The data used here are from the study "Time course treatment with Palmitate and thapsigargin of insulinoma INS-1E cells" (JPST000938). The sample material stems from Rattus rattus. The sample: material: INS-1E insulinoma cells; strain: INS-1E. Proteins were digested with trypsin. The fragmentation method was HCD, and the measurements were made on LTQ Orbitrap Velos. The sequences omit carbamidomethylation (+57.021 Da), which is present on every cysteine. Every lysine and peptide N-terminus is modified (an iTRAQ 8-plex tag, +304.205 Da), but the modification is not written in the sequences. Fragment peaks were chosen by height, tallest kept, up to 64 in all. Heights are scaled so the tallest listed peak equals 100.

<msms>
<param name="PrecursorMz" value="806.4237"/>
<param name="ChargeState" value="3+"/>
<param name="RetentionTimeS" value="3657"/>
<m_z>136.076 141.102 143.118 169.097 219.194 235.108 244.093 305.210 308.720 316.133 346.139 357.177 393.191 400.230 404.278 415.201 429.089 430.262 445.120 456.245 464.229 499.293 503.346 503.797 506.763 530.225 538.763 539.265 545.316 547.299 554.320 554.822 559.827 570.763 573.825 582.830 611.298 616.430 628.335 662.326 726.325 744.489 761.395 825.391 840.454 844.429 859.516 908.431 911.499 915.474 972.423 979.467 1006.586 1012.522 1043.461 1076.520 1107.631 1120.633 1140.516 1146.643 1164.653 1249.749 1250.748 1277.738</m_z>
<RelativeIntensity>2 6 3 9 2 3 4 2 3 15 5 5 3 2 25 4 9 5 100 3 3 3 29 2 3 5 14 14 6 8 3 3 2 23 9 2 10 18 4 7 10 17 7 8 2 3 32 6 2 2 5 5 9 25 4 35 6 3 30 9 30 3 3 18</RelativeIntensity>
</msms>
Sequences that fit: {"VVLQDFTGIPAM[Oxidation]VDFAAM[Oxidation]R": 0.99}
Calculated monoisotopic mass: 2416.2437 Da | Matched intensity: 68% | Source protein: Iron-responsive element-binding protein 2 (Ireb2, Q62751) | Measured neutral mass: 2416.249 Da | Order not fixed by the main ion series: A17-R19
Fragment matches:
| m/z | ion |
|---|---|
| 141.102 | internal PA-CO |
| 169.097 | internal PA |
| 244.093 | internal QD |
| 305.210 | intact tag |
| 316.133 | internal PAM[Oxidation] |
| 357.177 | internal LQD |
| 393.191 | y3 |
| 400.230 | y4-CH4SO |
| 404.278 | b1 |
| 415.201 | internal PAM[Oxidation]V |
| 456.245 | internal VLQD |
| 464.229 | y4 |
| 503.346 | b2 |
| 530.225 | internal PAM[Oxidation]VD |
| 538.763 | y10-CH4SO++ |
| 539.265 | y10-CH4SO++ iso1 |
| 547.299 | y5-CH4SO |
| 570.763 | y10++ |
| 611.298 | y5 |
| 616.430 | b3 |
| 662.326 | y6-CH4SO |
| 726.325 | y6 |
| 744.489 | b4 |
| 761.395 | y7-CH4SO |
| 825.391 | y7 |
| 859.516 | b5 |
| 908.431 | y8-CH4SO |
| 972.423 | y8 |
| 979.467 | y9-CH4SO |
| 1006.586 | b6 |
| 1043.461 | y9 |
| 1076.520 | y10-CH4SO |
| 1107.631 | b7 |
| 1140.516 | y10 |
| 1146.643 | b8-H2O |
| 1164.653 | b8 |
| 1249.749 | a9 |
| 1250.748 | a9 iso1 |
| 1277.738 | b9 |